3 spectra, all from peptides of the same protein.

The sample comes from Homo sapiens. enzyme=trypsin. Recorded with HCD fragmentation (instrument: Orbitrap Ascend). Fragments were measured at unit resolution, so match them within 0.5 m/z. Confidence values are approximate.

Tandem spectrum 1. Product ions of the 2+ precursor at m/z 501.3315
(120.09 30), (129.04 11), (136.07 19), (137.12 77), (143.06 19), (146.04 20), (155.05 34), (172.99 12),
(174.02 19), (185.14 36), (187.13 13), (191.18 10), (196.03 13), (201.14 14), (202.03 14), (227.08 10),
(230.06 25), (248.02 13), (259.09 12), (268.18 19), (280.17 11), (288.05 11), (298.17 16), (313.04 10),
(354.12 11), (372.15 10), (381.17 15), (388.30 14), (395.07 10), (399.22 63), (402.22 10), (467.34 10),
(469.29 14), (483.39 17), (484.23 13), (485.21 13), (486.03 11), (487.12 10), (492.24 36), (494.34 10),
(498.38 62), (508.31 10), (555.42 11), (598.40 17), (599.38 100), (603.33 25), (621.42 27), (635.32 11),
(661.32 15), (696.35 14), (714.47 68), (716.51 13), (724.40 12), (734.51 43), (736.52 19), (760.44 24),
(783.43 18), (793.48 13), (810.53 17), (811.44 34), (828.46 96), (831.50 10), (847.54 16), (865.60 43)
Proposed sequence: K[+8.0142]EEILLIK[+8.0142] - confident, 99%
Peaks accounted for: 155.05: y1, 268.18: y2, 494.34: y4, 736.52: y6, 865.60: y7, 508.31: b4, 621.42: b5, 734.51: b6, 847.54: b7, 137.12: y1-H2O, 603.33: b5-H2O, 716.51: b6-H2O, 492.24: precursor-H2O++

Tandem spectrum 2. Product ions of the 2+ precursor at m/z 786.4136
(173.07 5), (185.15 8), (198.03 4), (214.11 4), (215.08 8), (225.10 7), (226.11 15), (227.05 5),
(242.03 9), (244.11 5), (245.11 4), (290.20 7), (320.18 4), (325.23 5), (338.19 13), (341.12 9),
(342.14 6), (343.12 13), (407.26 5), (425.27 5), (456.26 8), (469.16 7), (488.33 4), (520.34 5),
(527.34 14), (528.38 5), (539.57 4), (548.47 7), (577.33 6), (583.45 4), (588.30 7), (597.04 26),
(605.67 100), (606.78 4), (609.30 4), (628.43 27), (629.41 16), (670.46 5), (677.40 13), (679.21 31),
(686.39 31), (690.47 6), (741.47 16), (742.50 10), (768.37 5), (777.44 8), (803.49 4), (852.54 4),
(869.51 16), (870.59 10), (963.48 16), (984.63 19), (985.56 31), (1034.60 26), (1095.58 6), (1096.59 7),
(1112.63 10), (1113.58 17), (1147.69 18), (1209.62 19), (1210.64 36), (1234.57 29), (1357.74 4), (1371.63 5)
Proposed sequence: TVHSLAC[+57.0215]LLTQYR[+10.0083] - confident, 99%
Peaks accounted for: 185.15: y1, 577.33: y4, 690.47: y5, 803.49: y6, 963.48: y7, 1034.60: y8, 1147.69: y9, 1234.57: y10, 1371.63: y11, 686.39: y11++, 338.19: b3, 425.27: b4, 609.30: b6, 1096.59: b10, 677.40: y11-H2O++, 320.18: b3-H2O, 407.26: b4-H2O, 520.34: b5-H2O, 173.07: a2, 741.47: a7, 777.44: precursor-H2O++

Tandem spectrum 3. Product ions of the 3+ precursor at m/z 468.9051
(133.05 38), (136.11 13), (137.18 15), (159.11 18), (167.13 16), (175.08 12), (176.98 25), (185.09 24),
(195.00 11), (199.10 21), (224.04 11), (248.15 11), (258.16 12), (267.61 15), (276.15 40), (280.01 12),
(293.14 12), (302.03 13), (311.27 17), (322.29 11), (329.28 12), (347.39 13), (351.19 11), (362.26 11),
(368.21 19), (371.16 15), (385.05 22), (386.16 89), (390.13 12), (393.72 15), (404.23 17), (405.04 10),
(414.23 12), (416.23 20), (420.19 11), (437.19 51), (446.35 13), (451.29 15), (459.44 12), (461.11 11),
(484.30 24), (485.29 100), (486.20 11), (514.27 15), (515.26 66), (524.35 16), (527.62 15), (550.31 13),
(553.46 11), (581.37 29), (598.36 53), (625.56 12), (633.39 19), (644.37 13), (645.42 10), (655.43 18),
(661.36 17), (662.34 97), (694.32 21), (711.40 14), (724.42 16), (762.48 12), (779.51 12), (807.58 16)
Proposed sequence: GHNQPC[+57.0215]LLVGSGR[+10.0083] - confident, 99%
Peaks accounted for: 185.09: y1, 329.28: y3, 386.16: y4, 485.29: y5, 598.36: y6, 711.40: y7, 195.00: b2, 437.19: b4, 267.61: b5++, 694.32: b6, 404.23: b7++, 368.21: y4-H2O, 420.19: b4-NH3, 167.13: a2 or y1-H2O, 486.20: y5 M+1

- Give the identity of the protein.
  Multifunctional protein CAD (CAD, P27708).